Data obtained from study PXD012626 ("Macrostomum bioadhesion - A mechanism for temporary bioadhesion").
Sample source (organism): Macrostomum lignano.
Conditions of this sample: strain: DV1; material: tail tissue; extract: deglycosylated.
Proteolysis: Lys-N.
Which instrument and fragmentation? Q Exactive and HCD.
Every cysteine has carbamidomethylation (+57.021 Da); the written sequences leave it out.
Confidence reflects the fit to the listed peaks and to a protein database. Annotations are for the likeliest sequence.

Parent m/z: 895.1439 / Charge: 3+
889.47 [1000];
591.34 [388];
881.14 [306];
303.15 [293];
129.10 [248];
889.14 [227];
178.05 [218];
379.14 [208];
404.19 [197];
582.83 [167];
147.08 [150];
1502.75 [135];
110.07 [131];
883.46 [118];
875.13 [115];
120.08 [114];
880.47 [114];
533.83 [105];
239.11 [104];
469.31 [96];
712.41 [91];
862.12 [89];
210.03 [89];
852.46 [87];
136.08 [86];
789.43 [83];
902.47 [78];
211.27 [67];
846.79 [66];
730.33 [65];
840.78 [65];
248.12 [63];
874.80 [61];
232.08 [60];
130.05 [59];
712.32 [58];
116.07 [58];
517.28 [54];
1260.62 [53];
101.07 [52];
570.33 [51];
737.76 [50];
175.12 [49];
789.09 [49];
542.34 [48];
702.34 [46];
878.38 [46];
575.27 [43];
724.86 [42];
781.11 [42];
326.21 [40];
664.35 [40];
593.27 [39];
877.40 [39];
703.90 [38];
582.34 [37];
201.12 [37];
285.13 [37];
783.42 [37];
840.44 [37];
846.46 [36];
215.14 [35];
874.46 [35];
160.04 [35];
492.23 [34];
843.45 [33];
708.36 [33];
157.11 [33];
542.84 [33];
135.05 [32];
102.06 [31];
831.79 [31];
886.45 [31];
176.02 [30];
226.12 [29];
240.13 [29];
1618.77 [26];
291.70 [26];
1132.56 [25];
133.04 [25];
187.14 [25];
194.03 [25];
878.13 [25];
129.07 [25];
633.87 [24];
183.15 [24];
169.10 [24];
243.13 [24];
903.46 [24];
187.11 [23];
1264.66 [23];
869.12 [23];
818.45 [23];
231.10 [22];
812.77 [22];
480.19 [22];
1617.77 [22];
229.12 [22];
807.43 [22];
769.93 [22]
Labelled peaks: 889.47 prec-NH3 3+, 591.34 b9 2+, 889.14 prec-H2O 3+, 582.83 b9-NH3 2+, 147.08 y1, 1502.75 y13, 533.83 b8 2+, 469.31 b7 2+, 712.41 b11 2+, 902.47 y8, 248.12 y2, 130.05 y1-NH3, 1260.62 y11, 101.07 Q immonium, 703.90 b11-NH3 2+, 582.34 b9-H2O 2+, 157.11 b2 2+, 102.06 E immonium, 1618.77 y14 13C, 291.70 b4 2+, 1132.56 y10, 129.07 y1-H2O, 818.45 b13-NH3 2+, 231.10 y2-NH3, 1617.77 y14
Proposed peptide: RRIRLIEEDLEQTEGRLQEATQ
Conf.: very likely, 90%
Other possibilities: nothing close
Chemical formula: C111H191N37O40
Mass error: +1.8 ppm
Matched intensity: 38%
Cleavages seen: 10 of 21
Observed mass: 2682.410 Da
Peptide ends: one end was not made by the enzyme